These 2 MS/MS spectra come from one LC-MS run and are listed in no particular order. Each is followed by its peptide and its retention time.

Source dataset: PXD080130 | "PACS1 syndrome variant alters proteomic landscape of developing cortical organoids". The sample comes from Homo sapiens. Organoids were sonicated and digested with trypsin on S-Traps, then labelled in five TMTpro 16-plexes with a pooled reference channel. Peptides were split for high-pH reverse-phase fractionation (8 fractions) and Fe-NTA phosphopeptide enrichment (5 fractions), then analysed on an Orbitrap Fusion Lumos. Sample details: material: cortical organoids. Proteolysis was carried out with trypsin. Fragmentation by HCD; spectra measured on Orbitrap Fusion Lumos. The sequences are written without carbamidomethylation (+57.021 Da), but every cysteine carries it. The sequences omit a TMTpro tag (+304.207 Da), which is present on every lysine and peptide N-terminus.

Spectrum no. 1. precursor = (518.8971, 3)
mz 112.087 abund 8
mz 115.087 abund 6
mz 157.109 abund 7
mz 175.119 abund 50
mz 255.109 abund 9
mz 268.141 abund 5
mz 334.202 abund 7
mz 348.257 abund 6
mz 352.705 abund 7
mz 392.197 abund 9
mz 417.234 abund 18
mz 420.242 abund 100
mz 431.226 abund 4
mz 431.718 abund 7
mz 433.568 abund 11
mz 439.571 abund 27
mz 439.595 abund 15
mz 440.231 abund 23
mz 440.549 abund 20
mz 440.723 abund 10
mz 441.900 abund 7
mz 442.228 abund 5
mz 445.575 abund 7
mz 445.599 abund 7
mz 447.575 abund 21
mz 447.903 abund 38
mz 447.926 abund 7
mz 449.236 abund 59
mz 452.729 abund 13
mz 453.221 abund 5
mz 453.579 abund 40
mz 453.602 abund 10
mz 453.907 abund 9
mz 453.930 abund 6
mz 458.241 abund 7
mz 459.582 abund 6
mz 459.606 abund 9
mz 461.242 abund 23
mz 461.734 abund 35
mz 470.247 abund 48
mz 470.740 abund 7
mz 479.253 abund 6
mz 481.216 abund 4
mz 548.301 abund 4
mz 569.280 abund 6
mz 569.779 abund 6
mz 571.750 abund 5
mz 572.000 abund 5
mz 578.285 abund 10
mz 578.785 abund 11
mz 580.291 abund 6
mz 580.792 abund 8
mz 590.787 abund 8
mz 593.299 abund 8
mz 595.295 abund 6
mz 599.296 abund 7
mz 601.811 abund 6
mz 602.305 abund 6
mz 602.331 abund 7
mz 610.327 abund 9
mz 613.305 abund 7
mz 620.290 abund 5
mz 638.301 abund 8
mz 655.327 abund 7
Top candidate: DQRS[Phospho]AS[Phospho]RDR
Confidence in the match: good
Annotated peaks: Imm-R-NH3 = 112.087; y1-H2O = 157.109; y1 = 175.119; b3²⁺ = 352.705; b1 = 420.242; b2 = 548.301
Elution time: 12.3 minutes

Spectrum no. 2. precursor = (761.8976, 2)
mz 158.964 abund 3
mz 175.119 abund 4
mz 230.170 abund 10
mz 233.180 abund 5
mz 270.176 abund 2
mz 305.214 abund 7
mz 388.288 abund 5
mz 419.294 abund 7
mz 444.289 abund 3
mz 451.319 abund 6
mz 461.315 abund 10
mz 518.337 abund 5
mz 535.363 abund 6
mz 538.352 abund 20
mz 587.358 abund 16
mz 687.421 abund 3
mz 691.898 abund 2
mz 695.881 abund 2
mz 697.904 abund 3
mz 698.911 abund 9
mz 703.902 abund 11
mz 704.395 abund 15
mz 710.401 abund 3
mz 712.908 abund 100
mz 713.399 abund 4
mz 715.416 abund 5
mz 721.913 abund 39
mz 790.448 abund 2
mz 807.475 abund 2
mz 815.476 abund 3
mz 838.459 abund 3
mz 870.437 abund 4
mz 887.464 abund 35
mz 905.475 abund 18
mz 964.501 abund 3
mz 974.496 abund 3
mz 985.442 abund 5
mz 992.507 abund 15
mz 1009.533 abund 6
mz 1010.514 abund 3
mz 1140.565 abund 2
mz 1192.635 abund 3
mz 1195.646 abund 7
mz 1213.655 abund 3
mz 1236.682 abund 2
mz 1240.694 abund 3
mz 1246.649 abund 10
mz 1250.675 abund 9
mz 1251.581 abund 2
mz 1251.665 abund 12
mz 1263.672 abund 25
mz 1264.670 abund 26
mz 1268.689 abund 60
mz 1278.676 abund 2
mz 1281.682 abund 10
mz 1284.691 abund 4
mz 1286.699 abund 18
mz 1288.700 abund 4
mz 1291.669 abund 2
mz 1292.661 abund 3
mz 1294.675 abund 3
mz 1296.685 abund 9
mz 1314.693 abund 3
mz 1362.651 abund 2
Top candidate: RGS[Phospho]QGDSK
Confidence in the match: firm
Annotated peaks: intact tag = 305.214; y1 = 451.319; b1 = 461.315; b2 = 518.337; y2 = 538.352; b3-H3PO4 = 587.358; y4 = 710.401; precursor-H3PO4²⁺ = 712.908; b4-H3PO4 = 715.416; y5 = 838.459; b6-H3PO4 = 887.464; y7-H3PO4 = 964.501; b7-H3PO4 = 974.496; b6 = 985.442
Elution time: 19.2 minutes